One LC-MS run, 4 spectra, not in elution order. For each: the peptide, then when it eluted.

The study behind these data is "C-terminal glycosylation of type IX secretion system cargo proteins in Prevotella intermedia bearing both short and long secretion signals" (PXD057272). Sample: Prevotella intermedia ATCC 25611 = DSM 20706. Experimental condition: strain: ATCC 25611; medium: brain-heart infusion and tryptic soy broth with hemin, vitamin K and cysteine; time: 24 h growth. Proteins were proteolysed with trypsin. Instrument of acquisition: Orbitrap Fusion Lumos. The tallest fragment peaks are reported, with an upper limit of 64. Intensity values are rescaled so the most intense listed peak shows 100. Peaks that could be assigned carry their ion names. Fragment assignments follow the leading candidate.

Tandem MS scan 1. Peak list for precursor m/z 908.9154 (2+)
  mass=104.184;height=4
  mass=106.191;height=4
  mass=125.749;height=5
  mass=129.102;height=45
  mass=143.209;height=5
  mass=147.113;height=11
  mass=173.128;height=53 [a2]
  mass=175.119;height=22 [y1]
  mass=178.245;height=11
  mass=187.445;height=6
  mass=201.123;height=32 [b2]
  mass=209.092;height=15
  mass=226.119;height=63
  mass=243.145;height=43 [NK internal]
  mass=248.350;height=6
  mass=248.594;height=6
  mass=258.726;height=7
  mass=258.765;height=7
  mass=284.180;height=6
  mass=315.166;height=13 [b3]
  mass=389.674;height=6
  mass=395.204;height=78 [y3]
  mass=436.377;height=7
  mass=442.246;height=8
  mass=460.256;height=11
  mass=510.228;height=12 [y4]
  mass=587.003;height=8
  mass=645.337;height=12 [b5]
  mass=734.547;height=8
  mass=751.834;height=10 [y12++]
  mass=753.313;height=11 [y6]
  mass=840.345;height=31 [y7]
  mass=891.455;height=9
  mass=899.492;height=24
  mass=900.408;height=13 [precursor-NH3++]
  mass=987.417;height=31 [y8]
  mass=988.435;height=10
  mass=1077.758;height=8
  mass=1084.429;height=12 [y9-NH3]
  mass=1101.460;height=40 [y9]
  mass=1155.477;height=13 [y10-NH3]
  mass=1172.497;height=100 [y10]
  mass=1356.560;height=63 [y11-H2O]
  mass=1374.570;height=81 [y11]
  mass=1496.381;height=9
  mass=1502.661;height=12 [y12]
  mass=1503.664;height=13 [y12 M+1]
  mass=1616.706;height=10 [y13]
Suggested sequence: SINKW(ox)ANFSNEDYGR (probable)
Recorded at 28.9 min

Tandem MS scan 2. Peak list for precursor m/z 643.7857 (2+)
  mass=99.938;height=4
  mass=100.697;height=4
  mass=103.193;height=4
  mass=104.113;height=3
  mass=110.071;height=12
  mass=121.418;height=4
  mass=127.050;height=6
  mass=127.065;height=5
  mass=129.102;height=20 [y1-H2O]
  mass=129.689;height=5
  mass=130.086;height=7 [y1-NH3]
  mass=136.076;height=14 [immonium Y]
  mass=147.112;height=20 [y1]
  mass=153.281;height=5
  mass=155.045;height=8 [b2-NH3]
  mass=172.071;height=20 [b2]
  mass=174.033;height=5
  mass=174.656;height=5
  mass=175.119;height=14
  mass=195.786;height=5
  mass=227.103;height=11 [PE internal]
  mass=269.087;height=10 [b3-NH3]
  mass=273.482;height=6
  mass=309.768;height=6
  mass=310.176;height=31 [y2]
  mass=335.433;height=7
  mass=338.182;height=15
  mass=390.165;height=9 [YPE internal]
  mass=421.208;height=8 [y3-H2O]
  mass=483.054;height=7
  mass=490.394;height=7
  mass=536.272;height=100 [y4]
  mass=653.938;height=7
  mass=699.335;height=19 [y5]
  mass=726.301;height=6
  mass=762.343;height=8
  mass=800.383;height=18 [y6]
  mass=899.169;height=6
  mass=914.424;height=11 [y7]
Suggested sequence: GNNSNTYPEYK (confident)
Recorded at 22.5 min

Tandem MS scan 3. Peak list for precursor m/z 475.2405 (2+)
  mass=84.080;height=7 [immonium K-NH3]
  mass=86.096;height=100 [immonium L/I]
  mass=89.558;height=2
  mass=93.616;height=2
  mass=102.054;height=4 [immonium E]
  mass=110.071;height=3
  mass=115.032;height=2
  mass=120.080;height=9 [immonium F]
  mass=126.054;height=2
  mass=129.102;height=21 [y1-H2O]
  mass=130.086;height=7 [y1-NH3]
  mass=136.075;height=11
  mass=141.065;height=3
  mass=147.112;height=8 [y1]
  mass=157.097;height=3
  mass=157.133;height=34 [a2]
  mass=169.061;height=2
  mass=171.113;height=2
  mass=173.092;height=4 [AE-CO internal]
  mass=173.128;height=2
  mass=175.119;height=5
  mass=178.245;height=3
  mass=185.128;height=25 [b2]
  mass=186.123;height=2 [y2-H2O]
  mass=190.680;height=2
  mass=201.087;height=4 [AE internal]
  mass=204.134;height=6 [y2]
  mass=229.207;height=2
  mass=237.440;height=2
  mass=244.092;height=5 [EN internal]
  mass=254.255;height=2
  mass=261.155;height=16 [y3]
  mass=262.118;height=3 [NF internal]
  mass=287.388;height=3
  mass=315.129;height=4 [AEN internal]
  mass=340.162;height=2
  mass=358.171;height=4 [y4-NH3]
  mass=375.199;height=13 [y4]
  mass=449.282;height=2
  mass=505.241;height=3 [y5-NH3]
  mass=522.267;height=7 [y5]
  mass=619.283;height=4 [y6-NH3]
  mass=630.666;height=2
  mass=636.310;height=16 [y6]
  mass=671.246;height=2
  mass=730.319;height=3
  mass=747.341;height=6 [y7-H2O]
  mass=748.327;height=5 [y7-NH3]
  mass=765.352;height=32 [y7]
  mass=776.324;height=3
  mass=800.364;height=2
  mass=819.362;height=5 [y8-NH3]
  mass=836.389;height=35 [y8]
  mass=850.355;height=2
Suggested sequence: IAENFNGGK (confident)
Recorded at 25.3 min

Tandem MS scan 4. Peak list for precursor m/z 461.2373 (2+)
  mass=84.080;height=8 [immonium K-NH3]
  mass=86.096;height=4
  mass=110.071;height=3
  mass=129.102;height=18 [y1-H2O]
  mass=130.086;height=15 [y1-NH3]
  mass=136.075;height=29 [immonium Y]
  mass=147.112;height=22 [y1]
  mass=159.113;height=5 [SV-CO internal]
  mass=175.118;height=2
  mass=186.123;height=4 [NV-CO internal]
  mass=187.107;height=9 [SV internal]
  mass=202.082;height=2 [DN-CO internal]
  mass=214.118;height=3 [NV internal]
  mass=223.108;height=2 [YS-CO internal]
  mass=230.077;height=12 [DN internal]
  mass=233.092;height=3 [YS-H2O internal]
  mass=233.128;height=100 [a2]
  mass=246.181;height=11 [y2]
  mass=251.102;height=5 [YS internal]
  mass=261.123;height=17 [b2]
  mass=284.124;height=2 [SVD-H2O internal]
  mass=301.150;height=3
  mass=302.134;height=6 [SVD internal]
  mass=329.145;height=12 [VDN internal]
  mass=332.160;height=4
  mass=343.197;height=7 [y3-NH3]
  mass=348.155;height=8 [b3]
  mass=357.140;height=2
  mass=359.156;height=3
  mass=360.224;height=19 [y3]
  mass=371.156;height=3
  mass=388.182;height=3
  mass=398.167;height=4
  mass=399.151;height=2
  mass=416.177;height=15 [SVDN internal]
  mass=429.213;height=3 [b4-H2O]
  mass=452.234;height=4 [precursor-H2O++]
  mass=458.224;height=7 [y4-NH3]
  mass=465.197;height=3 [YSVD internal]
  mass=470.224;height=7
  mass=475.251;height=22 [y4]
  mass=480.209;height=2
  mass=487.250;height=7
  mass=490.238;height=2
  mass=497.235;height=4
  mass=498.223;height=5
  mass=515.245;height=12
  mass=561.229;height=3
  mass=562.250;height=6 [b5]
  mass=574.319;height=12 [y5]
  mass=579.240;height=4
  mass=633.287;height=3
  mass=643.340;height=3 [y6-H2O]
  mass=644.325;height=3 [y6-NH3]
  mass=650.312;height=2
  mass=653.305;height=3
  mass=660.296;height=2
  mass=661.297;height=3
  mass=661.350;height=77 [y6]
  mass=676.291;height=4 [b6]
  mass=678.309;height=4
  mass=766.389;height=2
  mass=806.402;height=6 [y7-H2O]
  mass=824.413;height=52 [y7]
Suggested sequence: PYSVDNVK (confident)
Recorded at 31.9 min